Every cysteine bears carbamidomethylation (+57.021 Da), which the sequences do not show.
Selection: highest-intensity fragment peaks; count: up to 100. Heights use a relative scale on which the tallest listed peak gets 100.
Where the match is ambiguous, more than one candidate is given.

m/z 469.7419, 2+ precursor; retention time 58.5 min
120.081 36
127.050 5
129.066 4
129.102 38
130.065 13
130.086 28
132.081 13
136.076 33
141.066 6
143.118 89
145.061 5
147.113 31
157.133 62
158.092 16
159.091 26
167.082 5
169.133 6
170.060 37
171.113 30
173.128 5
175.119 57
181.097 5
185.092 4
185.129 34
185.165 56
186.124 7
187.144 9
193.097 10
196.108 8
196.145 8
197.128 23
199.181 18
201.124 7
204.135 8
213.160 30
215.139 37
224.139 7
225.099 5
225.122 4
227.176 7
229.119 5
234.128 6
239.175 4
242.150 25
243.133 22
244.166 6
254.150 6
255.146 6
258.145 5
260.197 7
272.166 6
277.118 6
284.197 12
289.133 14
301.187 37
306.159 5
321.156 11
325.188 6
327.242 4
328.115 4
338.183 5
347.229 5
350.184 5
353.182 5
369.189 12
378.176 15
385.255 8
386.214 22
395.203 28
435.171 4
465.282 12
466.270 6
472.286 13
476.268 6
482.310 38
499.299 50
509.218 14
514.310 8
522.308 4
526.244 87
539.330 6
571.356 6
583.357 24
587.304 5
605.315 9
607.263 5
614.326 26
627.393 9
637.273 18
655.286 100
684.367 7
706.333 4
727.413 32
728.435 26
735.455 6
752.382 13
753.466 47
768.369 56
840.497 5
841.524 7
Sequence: GLIEMGYR
Match probability: 99%
Could also be: none found
Elemental formula: C41H67N11O12S
Monoisotopic mass: 937.4691 Da
Precursor error: +0.1 ppm
Share of listed intensity explained: 32%
Cleavages seen: 6 of 7
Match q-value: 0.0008
Observed mass: 937.469 Da
Peak identities: 136.076 Y immonium, 143.118 a2, 158.092 y1-NH3, 171.113 b2, 175.119 y1, 284.197 b3, 321.156 y2-NH3, 338.183 y2, 378.176 y3-NH3, 395.203 y3, 509.218 y4-NH3, 526.244 y4, 637.273 y5-H2O, 655.286 y5, 768.369 y6

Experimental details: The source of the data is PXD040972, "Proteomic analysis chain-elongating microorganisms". Digestion enzyme: trypsin. Tandem mass spectra were obtained on Q Exactive by means of HCD fragmentation.